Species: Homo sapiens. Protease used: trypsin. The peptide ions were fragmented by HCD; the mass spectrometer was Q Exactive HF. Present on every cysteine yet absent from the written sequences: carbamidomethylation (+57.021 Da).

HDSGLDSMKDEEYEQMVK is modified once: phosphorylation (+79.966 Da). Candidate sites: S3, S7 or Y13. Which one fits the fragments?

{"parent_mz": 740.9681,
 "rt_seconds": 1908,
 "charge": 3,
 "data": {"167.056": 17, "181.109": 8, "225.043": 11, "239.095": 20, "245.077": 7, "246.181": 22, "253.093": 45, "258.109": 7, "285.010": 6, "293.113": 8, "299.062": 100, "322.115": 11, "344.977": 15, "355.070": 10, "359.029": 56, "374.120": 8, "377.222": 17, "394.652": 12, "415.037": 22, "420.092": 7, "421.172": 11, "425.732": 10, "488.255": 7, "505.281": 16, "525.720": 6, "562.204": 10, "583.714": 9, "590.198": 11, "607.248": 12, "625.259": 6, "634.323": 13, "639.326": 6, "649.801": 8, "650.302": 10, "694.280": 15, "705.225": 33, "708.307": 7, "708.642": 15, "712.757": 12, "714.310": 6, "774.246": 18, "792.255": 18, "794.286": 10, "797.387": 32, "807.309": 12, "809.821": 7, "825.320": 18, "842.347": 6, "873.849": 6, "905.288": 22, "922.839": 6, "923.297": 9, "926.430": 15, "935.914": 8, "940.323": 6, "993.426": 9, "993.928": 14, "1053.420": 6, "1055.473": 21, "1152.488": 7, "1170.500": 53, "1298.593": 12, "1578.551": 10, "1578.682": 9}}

Result: site S3, HDS(+79.97)GLDSMKDEEYEQMVK. Checked against b3 at 420.092, b5 at 590.198 and b6 at 705.225: S3 fits, no fit for S7. S3 accounts for b6 at 705.225, y6 at 797.387 and y9 at 1170.500, which Y13 cannot do.

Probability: 0.99
Annotation: 246.181 y2 | 377.222 y3 | 505.281 y4 | 634.323 y5 | 797.387 y6 | 926.430 y7 | 1055.473 y8 | 1170.500 y9 | 1298.593 y10 | 649.801 y10 2+ | 253.093 b2 | 420.092 b3 | 590.198 b5 | 705.225 b6 | 792.255 b7 | 923.297 b8 | 583.714 b10 2+ | 712.757 b12 2+ | 794.286 b13 2+ | 922.839 b15 2+ | 488.255 y4-NH3 | 1152.488 y9-H2O | 935.914 y16-H3PO4 2+ | 993.426 y17-H3PO4 2+ | 322.115 b3-H3PO4 | 607.248 b6-H3PO4 | 694.280 b7-H3PO4 | 774.246 b7-H2O | 825.320 b8-H3PO4 | 905.288 b8-H2O | 809.821 b14-H3PO4 2+ | 873.849 b15-H3PO4 2+ | 562.204 a5 | 708.307 precursor-H3PO4 3+ | 245.077 internal-DE | 258.109 internal-EQ | 293.113 internal-EY | 374.120 internal-DEE | 421.172 internal-YEQ | 650.302 y10 2+ M+1 | 708.642 precursor-H3PO4 3+ M+1 | 993.928 y17-H3PO4 2+ M+1